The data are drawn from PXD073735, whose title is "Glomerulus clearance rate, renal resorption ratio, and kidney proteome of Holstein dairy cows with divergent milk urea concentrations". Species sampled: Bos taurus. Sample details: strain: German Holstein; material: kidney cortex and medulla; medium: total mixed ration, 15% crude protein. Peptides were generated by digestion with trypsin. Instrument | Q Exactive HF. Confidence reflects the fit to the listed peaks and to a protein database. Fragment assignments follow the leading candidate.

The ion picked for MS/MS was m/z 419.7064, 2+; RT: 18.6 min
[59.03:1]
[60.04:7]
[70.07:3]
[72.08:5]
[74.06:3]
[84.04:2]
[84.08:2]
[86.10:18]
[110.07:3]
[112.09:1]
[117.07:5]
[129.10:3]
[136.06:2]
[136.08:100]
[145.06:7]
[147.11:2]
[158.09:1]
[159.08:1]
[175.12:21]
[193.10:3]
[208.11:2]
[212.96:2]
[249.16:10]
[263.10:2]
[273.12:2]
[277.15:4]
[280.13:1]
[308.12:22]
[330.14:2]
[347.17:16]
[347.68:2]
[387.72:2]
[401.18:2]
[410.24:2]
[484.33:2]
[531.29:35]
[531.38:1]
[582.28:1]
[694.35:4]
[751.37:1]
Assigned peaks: y1 +R = 175.12, y3 +GD = 347.17, y5 +LA = 531.29, y6 +Y = 694.35, y6²⁺ = 347.68, y7 +G = 751.37, b2 +SG = 145.06, b3 +Y = 308.12, y1-NH3 = 158.09, y2-NH3 = 273.12, y3-NH3 = 330.14, y4-NH3 = 401.18, a1 = 60.04, a2 = 117.07, a3 = 280.13, YL-CO internal = 249.16, YL internal = 277.15, imm L/I = 86.10, imm R-NH3 = 112.09, imm Y = 136.08
Call: SGYLAGDR [99%]
PTMs: none; Chemical formula: C35H55N11O13; Calculated monoisotopic mass: 837.3981 Da; Matched intensity: 86%; Organism: Bos taurus